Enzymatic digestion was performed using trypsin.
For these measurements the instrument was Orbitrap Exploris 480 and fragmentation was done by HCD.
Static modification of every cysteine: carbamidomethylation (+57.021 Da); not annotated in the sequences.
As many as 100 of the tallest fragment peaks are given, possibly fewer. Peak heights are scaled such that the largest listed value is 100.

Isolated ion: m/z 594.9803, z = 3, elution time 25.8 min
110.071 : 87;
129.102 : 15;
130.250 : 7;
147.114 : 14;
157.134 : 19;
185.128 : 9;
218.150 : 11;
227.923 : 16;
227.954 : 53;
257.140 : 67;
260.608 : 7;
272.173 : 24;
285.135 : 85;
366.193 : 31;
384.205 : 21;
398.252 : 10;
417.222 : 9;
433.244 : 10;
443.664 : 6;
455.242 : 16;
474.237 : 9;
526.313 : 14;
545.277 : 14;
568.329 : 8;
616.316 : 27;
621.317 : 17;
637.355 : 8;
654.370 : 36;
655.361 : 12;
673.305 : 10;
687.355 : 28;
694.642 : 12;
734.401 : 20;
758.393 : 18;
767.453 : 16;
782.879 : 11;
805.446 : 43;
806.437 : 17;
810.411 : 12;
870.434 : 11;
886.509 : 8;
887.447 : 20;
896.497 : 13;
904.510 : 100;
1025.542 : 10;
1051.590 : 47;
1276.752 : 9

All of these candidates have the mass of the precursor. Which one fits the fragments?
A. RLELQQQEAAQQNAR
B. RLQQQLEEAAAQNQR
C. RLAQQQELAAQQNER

Answer: B
The matched b and y ions number 6 for A, 11 for B and 0 for C.

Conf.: 0.99
Ions assigned: b5 = 654.37; y6 = 687.36; y5 = 616.32; y7 = 758.39; b6 = 767.45; b4 = 526.31; y4 = 545.28; b7 = 896.50; b8 = 1025.54; b3 = 398.25; y3 = 417.22
Likely interfering peptide: HFVALSTNTAK (2+), giving y1 = 147.11; y2 = 218.15; b2 = 285.14; b3 = 384.21; y4 = 433.24; b4 = 455.24; b5 = 568.33; b6 = 655.36; y7 = 734.40; y8 = 805.45; y9 = 904.51